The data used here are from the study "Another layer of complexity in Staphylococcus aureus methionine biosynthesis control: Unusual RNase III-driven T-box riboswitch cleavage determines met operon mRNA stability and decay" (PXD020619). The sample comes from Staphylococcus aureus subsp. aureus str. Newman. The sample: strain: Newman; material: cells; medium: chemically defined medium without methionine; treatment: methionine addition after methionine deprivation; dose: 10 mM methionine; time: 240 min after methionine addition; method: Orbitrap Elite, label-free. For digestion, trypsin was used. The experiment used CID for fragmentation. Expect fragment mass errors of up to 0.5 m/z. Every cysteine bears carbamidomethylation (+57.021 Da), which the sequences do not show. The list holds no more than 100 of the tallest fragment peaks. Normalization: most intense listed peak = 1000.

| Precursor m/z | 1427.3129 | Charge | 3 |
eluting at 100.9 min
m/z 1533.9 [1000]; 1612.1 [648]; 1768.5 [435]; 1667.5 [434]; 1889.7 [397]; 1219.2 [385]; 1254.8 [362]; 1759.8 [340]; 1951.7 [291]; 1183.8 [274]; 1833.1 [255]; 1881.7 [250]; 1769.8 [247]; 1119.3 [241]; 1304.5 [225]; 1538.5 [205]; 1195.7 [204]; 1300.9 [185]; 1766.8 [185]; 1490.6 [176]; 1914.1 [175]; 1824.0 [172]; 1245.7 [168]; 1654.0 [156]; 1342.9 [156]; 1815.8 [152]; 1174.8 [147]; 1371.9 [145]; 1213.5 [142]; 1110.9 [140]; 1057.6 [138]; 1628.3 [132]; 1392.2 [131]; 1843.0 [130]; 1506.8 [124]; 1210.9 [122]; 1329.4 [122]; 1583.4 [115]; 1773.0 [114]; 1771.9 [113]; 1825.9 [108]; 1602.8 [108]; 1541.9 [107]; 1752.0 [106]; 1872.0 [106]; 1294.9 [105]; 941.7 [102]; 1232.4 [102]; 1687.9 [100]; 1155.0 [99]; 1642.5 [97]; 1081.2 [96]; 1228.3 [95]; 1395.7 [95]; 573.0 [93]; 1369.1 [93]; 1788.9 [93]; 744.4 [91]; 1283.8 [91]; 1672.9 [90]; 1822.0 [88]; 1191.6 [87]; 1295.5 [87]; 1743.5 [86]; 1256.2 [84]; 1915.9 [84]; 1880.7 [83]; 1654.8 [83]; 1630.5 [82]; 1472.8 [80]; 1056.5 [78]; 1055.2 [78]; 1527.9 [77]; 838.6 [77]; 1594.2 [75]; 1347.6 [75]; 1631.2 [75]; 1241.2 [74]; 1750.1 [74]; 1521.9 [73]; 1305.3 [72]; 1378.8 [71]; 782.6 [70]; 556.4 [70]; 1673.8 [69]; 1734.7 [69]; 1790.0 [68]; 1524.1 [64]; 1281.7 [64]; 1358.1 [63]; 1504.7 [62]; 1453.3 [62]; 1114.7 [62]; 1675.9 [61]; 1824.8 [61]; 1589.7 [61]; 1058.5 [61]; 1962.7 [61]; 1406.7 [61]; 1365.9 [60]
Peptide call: MADAILEGQQGVSNEEVAAEQNIDLDEKEKSEETEATEE picked at isotope +1
Reliability: 0.75
Could also be: MADAILEGQQGVSDEEVAAEQNIDLDEKEKSEETEATEE (confidence 0.15)
The fragments do not clearly separate these candidates.
Precursor neutral mass: 4278.917 Da (M+1 peak)
What each peak is (first sequence): b7 at 744.4 | y16^2 at 941.7 | y18^2 at 1055.2 | b10 at 1057.6 | b10 isotope at 1058.5 | b11 at 1114.7 | y19^2 at 1119.3 | y20^2 at 1183.8 | b12-18 at 1195.7 | b12 at 1213.5 | y21^2 at 1219.2 | y22^2 at 1254.8 | y11 at 1281.7 | b13 at 1300.9 | y23^2 at 1304.5 | y24^2 at 1369.1 | y13-17 at 1521.9 | y27^2 at 1533.9 | y28^2 at 1583.4 | y29^2 at 1612.1 | b30^2 at 1628.3 | y14 at 1654.0 | y14 isotope at 1654.8 | b16 at 1672.9 | b16 isotope at 1673.8 | y30^2 at 1675.9 | y15 at 1766.8 | y32^2 at 1768.5 | b17 at 1771.9 | b17 isotope at 1773.0 | b18-17 at 1825.9 | y33^2 at 1833.1 | b18 at 1843.0 | y34^2 at 1889.7 | b19 at 1914.1 | b35^2 at 1915.9 | b36^2 at 1951.7